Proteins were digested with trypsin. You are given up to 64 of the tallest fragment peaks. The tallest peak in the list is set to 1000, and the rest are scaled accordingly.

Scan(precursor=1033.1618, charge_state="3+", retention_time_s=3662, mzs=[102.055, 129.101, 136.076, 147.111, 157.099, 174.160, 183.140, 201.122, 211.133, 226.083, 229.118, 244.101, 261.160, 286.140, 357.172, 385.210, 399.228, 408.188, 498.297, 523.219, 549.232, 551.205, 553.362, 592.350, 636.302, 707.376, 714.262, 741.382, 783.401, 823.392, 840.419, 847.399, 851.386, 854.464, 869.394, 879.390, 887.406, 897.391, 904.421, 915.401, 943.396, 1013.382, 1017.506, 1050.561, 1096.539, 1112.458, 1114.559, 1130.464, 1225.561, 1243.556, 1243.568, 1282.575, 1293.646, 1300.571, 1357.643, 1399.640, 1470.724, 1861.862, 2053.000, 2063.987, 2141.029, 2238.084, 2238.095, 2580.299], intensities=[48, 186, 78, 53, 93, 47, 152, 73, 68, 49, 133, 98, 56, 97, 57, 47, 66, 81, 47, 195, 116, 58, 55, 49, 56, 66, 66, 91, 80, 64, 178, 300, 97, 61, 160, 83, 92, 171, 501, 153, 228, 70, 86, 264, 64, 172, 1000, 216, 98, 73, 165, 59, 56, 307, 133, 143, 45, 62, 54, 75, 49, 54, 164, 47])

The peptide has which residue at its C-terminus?
Lysine, written K.

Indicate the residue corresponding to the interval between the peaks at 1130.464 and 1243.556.
Gap of 113.092 observed, consistent with residue mass 113.084 for leucine or isoleucine (L/I).

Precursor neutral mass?
3096.464 Da [(m/z − 1.00728) × 3].

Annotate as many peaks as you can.
147.111,y1+
408.188,y3+
523.219,y4+
636.302,y5+
847.399,y7+
904.421,y8+
1017.506,y9+
1114.559,y10+
1357.643,y12+
1470.724,y13+
551.205,b5+
1130.464,b10+
1243.556,b11+
1300.571,b12+
1399.640,b13+
129.101,y1-H2O+
783.401,y7-CH4SO+
840.419,y8-CH4SO+
1050.561,y10-CH4SO+
1096.539,y10-H2O+
1293.646,y12-CH4SO+
1013.382,b9-H2O+
1112.458,b10-H2O+
157.099,int GV
201.122,int TV
229.118,int VE
286.140,int GVE
385.210,int GVEV
592.350,int PLGPNI
102.055,immonium E
136.076,immonium Y

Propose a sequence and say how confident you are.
{"YSGENYTDTVIGVEVLNEPLGPNIDM[Oxidation]NK": "99%"}

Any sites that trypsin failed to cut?
Missed sites: 0.

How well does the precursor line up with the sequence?
Theoretical m/z = 1033.1605, thus error = +1.2 ppm.